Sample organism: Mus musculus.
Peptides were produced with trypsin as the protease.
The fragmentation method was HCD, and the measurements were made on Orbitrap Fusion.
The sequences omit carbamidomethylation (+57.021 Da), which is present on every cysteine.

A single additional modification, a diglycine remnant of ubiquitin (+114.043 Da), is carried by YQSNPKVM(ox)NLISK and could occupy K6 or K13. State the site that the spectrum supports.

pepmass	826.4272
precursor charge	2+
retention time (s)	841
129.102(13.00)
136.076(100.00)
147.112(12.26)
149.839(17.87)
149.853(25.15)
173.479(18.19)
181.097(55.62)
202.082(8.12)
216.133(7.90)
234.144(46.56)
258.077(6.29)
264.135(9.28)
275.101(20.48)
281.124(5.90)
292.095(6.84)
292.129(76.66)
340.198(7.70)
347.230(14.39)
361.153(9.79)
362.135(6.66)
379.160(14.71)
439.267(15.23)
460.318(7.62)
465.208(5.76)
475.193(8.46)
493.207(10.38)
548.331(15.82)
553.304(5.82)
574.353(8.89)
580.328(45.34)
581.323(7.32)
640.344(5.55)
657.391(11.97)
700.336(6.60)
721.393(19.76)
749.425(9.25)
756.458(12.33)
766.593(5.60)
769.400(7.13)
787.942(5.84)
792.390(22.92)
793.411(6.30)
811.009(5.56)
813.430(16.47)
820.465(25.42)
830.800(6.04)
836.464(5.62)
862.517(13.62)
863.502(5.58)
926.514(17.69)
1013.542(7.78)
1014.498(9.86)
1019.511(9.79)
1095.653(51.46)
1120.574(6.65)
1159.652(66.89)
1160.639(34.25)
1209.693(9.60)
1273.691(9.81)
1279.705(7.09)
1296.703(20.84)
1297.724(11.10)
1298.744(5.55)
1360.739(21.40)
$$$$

YQSNPK(gg)VM(ox)NLISK, modified at K6. The evidence from y2 at 234.144, y6 at 721.393 and y7 at 820.465 fits K6 and not K13.

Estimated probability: 0.99
Matched peaks: y1 = 147.112, y2 = 234.144, y3 = 347.230, y4 = 460.318, y5 = 574.353, y6 = 721.393, y7 = 820.465, y9 = 1159.652, y9(2+) = 580.328, y10 = 1273.691, y11 = 1360.739, b2 = 292.129, b3 = 379.160, b4 = 493.207, y1-18 = 129.102, y2-18 = 216.133, y6-64 = 657.391, y7-64 = 756.458, y9-64 = 1095.653, y9-64(2+) = 548.331, y10-64 = 1209.693, b2-17 = 275.101, b3-18 = 361.153, b3-17 = 362.135, b4-18 = 475.193, b8-64 = 1014.498, a2 = 264.135, a4 = 465.208, internal-SN = 202.082, internal-PK(gg) = 340.198, internal-PK(gg)V = 439.267, internal-PK(gg)VM(ox)NL = 813.430, imm. Y = 136.076